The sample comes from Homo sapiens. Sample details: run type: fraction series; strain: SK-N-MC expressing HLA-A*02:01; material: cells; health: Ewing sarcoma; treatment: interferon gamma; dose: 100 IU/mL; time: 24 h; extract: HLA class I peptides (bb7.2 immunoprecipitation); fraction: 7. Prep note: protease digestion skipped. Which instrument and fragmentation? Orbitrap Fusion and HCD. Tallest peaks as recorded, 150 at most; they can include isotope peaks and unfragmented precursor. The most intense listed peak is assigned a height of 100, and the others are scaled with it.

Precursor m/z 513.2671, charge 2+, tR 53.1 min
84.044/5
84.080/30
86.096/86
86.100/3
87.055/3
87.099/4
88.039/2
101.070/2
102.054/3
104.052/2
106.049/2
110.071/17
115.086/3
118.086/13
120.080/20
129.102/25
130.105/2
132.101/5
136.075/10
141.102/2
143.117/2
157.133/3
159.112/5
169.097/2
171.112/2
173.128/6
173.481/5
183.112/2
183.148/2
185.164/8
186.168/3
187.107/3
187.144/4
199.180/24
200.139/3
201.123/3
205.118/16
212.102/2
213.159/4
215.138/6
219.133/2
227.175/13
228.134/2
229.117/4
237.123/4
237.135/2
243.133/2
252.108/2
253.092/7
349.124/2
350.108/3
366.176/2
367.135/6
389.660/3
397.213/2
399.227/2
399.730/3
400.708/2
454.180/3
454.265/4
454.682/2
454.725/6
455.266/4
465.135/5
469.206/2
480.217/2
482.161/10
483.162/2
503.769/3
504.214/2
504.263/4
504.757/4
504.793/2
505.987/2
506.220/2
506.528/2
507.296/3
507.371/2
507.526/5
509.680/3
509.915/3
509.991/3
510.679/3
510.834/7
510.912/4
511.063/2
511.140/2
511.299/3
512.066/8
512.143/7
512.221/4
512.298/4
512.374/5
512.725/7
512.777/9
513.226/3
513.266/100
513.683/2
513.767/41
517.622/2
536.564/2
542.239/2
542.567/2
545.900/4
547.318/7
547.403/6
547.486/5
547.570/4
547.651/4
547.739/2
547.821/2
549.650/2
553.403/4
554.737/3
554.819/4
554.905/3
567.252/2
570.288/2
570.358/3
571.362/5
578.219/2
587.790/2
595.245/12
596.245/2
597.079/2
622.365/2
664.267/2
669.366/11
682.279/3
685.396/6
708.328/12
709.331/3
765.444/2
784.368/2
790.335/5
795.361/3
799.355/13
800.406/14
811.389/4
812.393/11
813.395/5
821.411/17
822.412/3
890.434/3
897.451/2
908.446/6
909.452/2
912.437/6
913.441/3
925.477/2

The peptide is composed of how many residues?
The peptide has 9 residues.

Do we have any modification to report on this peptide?
Modifications to report: none.

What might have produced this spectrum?
ILDNHDISV (prob. 0.99)

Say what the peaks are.
118.086: y1 +V
205.118: y2 +S
570.288: y5 +HDI
799.355: y7 +DN
912.437: y8 +L
227.175: b2 +IL
708.328: b6
821.411: b7 +I
908.446: b8 +S
454.725: b8++
187.107: y2-H2O
890.434: b8-H2O
199.180: a2
504.263: parent-H2O++
513.266: parent++
366.176: internal HDI
367.135: internal DNH
480.217: internal LDNH
482.161: internal DNHD
86.096: Imm-L/I
87.055: Imm-N
88.039: Imm-D
110.071: Imm-H
87.099: Imm-L/I isotope
483.162: internal DNHD isotope
513.767: parent++ isotope
709.331: b6 isotope
822.412: b7 isotope
909.452: b8 isotope
913.441: y8 isotope

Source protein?
Uncharacterized bromodomain-containing protein 10 (BRD10, Q5HYC2), residues 553 to 561.